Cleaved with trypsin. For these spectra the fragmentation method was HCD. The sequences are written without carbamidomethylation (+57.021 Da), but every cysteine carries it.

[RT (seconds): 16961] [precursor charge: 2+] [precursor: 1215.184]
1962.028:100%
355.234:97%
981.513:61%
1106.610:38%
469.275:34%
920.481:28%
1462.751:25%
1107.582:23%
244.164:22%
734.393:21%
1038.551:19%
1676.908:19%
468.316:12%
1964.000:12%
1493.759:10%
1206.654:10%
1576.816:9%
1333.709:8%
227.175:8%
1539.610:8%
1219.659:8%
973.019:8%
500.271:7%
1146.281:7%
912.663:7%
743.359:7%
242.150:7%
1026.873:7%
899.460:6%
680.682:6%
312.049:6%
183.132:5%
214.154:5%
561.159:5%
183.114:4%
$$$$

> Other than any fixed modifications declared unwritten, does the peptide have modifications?
No modifications to list.

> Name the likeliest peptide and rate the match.
  LLQLPSTTIENISVSVHQPQPK (99%)

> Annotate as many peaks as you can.
244.164: y2, 469.275: y4, 734.393: y6, 920.481: y8, 1106.610: y10, 1219.659: y11, 1333.709: y12, 1462.751: y13, 1676.908: y15, 1962.028: y18, 981.513: y18 2+, 227.175: b2, 355.234: b3, 468.316: b4, 973.019: y18-NH3 2+, 1206.654: p-NH3 2+, 214.154: LQ-CO internal, 242.150: LQ internal, 500.271: PSTTI internal

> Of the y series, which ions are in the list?
y2, y4, y6, y8, y10, y11, y12, y13, y15 and y18.

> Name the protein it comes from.
Ubiquitin-associated protein 2 (UBAP2, Q5T6F2), residues 480 to 501.